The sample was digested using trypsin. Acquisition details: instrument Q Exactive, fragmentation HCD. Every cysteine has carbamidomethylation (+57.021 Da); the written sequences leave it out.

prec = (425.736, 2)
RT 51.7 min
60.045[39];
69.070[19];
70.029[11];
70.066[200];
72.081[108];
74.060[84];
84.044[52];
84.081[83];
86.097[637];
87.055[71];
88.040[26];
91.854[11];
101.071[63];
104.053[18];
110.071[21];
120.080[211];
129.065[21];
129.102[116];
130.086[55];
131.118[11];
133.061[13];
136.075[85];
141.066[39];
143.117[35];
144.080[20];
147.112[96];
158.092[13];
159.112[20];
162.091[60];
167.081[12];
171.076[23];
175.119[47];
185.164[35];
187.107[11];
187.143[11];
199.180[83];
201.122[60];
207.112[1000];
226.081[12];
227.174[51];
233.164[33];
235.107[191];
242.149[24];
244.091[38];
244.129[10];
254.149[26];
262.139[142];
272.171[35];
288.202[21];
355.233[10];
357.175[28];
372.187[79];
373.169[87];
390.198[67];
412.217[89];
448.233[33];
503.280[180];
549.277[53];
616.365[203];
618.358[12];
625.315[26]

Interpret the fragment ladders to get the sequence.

The 2+ precursor at m/z 425.736 corresponds to a neutral mass of 849.457 Da.

Starting from water plus a proton (19.018), the y series reads from the C-terminus:
y1 147.112: +128.094 = K
y2 262.139: +115.027 = D
y3 390.198: +128.059 = Q
y4 503.280: +113.082 = L/I
y5 616.365: +113.085 = L/I
From the last y ion to the intact peptide (MH+): 234.10 = a gap consistent with A + Y, or F + S, or H + P

Result: [gap 234.10]LLQDK, incomplete where a mass is shown. L = Leu or Ile.

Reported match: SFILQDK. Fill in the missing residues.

Gap 234.10 -> SF (234.100)
Total: 849.460 Da calculated, 849.457 Da from the precursor.

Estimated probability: 99%
Annotation: 147.112 is y1 | 262.139 is y2 | 390.198 is y3 | 503.280 is y4 | 616.365 is y5 | 235.107 is b2 | 129.102 is y1-18 | 130.086 is y1-17 | 244.129 is y2-18 | 372.187 is y3-18 | 373.169 is y3-17 | 60.045 is a1 | 207.112 is a2 | 199.180 is internal-IL-28 | 227.174 is internal-IL | 242.149 is internal-LQ | 244.091 is internal-QD | 355.233 is internal-ILQ | 357.175 is internal-LQD | 84.044 is imm. Q-17 | 84.081 is imm. K-17 | 86.097 is imm. L/I | 88.040 is imm. D | 101.071 is imm. Q | 120.080 is imm. F